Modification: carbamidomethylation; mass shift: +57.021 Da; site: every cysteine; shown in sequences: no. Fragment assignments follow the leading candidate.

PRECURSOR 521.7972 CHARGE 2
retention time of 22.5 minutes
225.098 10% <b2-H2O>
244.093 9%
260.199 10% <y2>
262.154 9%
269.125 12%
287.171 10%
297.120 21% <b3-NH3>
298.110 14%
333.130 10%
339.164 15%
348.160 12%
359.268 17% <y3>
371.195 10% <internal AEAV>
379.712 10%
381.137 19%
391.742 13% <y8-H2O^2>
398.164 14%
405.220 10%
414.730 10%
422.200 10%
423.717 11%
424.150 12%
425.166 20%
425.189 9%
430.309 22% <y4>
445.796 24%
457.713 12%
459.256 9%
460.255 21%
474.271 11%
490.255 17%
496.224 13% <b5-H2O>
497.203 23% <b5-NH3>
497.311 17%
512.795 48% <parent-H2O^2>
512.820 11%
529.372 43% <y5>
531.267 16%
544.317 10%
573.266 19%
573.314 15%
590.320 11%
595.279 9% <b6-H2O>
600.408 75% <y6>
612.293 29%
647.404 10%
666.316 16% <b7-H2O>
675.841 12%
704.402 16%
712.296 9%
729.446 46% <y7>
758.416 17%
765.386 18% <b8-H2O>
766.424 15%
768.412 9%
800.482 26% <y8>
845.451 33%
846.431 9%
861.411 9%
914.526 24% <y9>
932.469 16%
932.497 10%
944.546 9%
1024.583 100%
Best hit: QNAEAVAVLK, probability 0.99
Monoisotopic mass: 1041.5819 Da
Source protein: Chitooligosaccharide deacetylase (BruAb1_0523, Q57EM1)
Residues: 90-99
Taxon: Brucella abortus
Residues the ladder does not order: L9-K10

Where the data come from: The sample is from Brucella abortus. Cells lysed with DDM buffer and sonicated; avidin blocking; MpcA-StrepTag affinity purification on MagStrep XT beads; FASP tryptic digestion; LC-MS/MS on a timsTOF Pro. The sample: material: cell lysate; extract: Strep-tag affinity pull-down of MpcA (MagStrep XT beads). Proteins were subjected to digestion with trypsin. Acquisition instrument: timsTOF Pro.